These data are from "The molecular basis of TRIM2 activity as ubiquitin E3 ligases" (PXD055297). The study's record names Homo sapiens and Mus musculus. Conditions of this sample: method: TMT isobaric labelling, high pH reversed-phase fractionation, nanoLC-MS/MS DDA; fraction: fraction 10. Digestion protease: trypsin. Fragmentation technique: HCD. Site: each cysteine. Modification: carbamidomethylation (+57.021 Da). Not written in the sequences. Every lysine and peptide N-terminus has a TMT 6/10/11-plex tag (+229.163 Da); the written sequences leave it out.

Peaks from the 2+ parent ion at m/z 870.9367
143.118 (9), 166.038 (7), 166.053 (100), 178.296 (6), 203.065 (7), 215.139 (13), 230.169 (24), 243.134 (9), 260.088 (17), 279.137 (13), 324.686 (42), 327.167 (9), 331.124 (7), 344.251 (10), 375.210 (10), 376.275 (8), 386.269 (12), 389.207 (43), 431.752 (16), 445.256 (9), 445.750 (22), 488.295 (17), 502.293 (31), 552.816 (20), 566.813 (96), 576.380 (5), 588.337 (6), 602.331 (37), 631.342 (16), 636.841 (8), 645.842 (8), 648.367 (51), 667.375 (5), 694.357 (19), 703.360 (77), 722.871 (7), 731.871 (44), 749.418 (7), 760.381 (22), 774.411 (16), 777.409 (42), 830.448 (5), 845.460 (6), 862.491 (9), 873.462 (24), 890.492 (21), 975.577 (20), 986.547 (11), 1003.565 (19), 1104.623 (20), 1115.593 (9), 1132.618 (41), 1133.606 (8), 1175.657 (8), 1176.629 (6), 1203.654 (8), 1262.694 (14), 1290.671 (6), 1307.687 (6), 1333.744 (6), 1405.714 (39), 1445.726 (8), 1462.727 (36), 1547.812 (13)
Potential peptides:
- RFDEILEASDGIM(+15.99) (prob. 0.99)
Mods: oxidation on M13
Formula: C72[13C]4H122N17[15N]O26S
Calculated mass: 1739.8603 Da
Mass error: -0.8 ppm
Cleavages seen: 11 of 12
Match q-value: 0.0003
Precursor neutral mass: 1739.859 Da
Peptide ends: one end was not made by the enzyme
Residues whose order the peaks leave open: F2-D3
Annotated peaks: {"y1": 166.053, "int(SD)": 203.065, "y2-CH4SO": 215.139, "intact tag": 230.169, "int(EI)": 243.134, "int(SDG)": 260.088, "y2": 279.137, "int(ASDG)": 331.124, "b1": 386.269, "b6++": 502.293, "b7++": 566.813, "b8++": 602.331, "b3-NH3": 631.342, "b9-H2O++": 636.841, "b9++": 645.842, "b3": 648.367, "b10-H2O++": 694.357, "b10++": 703.360, "b11-H2O++": 722.871, "b11++": 731.871, "a4": 749.418, "b4-NH3": 760.381, "b4": 777.409, "a5": 862.491, "b5-NH3": 873.462, "b5": 890.492, "b6-NH3": 986.547, "a7": 1104.623, "b7-NH3": 1115.593, "b7": 1132.618, "a8": 1175.657, "b8": 1203.654, "b10": 1405.714, "b11": 1462.727}